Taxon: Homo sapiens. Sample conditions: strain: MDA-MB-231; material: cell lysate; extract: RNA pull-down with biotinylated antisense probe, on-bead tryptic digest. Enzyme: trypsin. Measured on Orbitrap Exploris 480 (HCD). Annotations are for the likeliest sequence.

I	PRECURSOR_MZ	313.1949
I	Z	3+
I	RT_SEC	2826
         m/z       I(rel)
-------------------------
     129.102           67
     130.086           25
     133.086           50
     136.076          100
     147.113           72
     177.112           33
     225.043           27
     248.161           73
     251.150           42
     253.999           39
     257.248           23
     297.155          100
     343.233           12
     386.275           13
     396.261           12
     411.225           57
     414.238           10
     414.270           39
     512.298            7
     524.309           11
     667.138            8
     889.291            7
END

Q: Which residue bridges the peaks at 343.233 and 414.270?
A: The residue matching the gap of 71.037 is alanine (A), residue mass 71.037.

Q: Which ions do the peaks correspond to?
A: 147.113 = y(1) +K | 248.161 = y(2) +T | 411.225 = y(3) +Y | 524.309 = y(4) +L | 343.233 = b(3) +KLT | 414.270 = b(4) +A | 129.102 = y(1)-H2O | 130.086 = y(1)-NH3 | 396.261 = b(4)-H2O | 386.275 = a(4) | 136.076 = Y immonium

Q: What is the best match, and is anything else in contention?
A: KLTALYTK - high, 99%

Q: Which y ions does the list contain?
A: y1, y2, y3 and y4.

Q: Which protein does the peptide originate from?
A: DNA mismatch repair protein Msh3 (MSH3, P20585), residues 329 to 336.

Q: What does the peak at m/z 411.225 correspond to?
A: What appears at m/z 411.225 is y(3), namely the last 3 residues (YTK), charge 1+.

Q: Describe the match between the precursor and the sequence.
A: Expected m/z 313.1954; deviation -1.6 ppm.